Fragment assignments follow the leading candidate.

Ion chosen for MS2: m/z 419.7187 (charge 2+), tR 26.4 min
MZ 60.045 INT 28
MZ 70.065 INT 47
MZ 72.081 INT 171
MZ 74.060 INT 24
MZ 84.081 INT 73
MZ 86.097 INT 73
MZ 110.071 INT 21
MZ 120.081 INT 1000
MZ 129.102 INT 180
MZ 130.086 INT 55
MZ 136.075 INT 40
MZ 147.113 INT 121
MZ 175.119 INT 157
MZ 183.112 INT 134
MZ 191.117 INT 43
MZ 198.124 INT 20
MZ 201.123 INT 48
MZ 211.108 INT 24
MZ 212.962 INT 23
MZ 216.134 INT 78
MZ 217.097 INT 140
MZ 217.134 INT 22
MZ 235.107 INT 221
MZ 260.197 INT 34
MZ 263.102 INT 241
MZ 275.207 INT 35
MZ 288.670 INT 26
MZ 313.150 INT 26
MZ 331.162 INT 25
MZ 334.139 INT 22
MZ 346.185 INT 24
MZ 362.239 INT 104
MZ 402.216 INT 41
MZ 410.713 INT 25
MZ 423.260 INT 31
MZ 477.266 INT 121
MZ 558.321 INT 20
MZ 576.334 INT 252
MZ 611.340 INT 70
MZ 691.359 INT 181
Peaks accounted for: {"y1+ +K": 147.113, "y2+ +K": 275.207, "y3+ +S": 362.239, "y4+ +D": 477.266, "y5+ +V": 576.334, "y5++": 288.670, "y6+ +D": 691.359, "y6++": 346.185, "b2+ +FD": 263.102, "y1-H2O+": 129.102, "y1-NH3+": 130.086, "y5-H2O+": 558.321, "a2+": 235.107, "p-H2O++": 410.713, "int. SK-H2O": 198.124, "int. SK": 216.134, "int. DSK-H2O": 313.150, "int. DSK": 331.162, "immonium S": 60.045, "immonium V": 72.081, "immonium K-NH3": 84.081, "immonium F": 120.081}
Leading candidate: FDVDSKK (99%)
Chemical formula: C37H59N9O13; Matched intensity: 75%; Order not fixed by the main ion series: none

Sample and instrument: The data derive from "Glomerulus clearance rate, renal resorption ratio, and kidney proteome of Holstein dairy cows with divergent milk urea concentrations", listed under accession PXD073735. Species of origin: Bos taurus. Protease: trypsin. Mass spectrometer used: Q Exactive HF.